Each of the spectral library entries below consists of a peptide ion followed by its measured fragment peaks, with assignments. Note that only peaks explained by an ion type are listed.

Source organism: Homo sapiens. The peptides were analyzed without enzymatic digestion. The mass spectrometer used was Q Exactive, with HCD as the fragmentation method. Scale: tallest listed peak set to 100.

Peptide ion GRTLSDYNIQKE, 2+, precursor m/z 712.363
907.4261 : 100 (b8)
1148.5682 : 88 (b10)
276.1549 : 67 (y2)
630.3190 : 67 (b6)
992.5129 : 64 (a9)
1020.5055 : 55 (b9)
703.8494 : 31 (parent-NH3^2+)
387.1877 : 29 (y3-NH3)
1120.5737 : 24 (a10)
793.3793 : 23 (b7)
386.2007 : 19 (y3-H2O)
794.3936 : 18 (y6)
101.0713 : 16 (imm(Q))
136.0756 : 15 (imm(Y))
148.0604 : 14 (y1)
404.2129 : 13 (y3)
259.1288 : 13 (y2-NH3)
257.1602 : 11 (int. QK)
454.2162 : 10 (b8^2+)
510.7545 : 9 (b9^2+)
703.3469 : 9 (parent-H2O^2+)
278.1115 : 8 (int. YN)
890.3956 : 7 (b8-NH3)
242.1500 : 7 (int. IQ)
428.2601 : 7 (b4)
129.1120 : 6 (imm(R))
566.2711 : 6 (b10-NH3^2+)
197.1035 : 6 (b2-NH3)
515.2927 : 6 (b5)
258.1439 : 5 (y2-H2O)
214.1311 : 5 (b2)
397.1935 : 5 (b7^2+)
Confidence: very high

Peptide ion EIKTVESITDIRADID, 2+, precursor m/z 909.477
702.3760 : 100 (y6)
1247.6078 : 83 (y11)
1447.7231 : 82 (y13)
1118.5660 : 66 (y10)
1346.6757 : 62 (y12)
788.4124 : 46 (y14^2+)
900.4736 : 45 (parent-H2O^2+)
918.4496 : 44 (y8)
215.1387 : 31 (a2)
454.2650 : 31 (b4-H2O)
472.2763 : 25 (b4)
1031.5315 : 21 (y9)
553.3347 : 20 (b5-H2O)
589.2952 : 17 (y5)
371.2295 : 16 (b3)
817.4012 : 15 (y7)
1229.5980 : 15 (y11-H2O)
353.2174 : 14 (b3-H2O)
571.3469 : 13 (b5)
1429.7179 : 12 (y13-H2O)
777.4142 : 12 (b14-H2O^2+)
786.4207 : 12 (b14^2+)
458.2599 : 10 (int. KTVE)
1116.5796 : 9 (b10)
1575.8324 : 9 (y14)
201.1230 : 8 (int. TV)
1098.5574 : 8 (b10-H2O)
1100.5558 : 8 (y10-H2O)
682.3763 : 8 (b6-H2O)
243.1326 : 6 (b2)
844.9600 : 6 (y15^2+)
700.3897 : 6 (b6)
242.1853 : 6 (int. IK)
842.9593 : 5 (b15^2+)
1438.7670 : 5 (b13-H2O)
225.1223 : 5 (b2-H2O)
779.4052 : 5 (y14-H2O^2+)
Confidence: very high